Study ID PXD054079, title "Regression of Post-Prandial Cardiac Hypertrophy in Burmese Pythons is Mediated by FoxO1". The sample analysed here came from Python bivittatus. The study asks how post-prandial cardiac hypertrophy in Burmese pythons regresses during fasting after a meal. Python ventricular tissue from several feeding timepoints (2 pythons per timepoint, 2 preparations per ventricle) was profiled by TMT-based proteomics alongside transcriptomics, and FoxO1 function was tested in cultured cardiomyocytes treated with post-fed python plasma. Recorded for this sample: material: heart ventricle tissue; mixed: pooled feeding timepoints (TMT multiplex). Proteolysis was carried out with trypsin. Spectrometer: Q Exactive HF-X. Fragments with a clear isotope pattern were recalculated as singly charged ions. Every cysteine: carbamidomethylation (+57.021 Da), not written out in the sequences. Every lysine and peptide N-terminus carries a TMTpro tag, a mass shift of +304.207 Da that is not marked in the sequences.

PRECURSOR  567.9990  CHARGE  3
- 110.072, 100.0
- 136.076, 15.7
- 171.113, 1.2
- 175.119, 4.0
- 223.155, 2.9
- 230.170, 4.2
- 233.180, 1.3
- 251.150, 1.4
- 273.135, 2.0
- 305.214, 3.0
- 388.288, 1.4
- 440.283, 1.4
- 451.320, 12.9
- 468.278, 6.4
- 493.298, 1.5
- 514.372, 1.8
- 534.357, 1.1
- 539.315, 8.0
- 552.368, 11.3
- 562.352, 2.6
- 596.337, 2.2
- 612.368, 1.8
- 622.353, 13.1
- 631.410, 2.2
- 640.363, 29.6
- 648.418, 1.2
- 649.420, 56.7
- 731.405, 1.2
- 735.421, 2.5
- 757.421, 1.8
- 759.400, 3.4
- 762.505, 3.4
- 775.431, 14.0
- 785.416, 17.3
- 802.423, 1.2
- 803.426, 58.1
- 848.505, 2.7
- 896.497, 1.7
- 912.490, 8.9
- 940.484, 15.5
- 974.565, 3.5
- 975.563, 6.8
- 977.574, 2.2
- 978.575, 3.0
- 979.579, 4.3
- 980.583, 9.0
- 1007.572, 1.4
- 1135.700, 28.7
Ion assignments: 451.320 (y1+), 552.368 (y2+), 649.420 (y3+), 762.505 (y4+), 468.278 (b1+), 539.315 (b2+), 640.363 (b3+), 803.426 (b4+), 940.484 (b5+), 534.357 (y2-H2O+), 631.410 (y3-H2O+), 622.353 (b3-H2O+), 785.416 (b4-H2O+), 440.283 (a1+), 612.368 (a3+), 775.431 (a4+), 912.490 (a5+), 223.155 (internal HI-CO), 251.150 (internal HI), 110.072 (immonium H), 136.076 (immonium Y), 305.214 (cleaved tag)
Suggested sequence: YATYHIPTK
Chance of being right: 99%
Precursor error: +0.3 ppm
Explained intensity: 80%
Bond coverage: 8 of 8
From protein: Titin (TTN, A0A9F5I8Y1)
Protein positions: 31455-31463
Residues the ladder does not order: none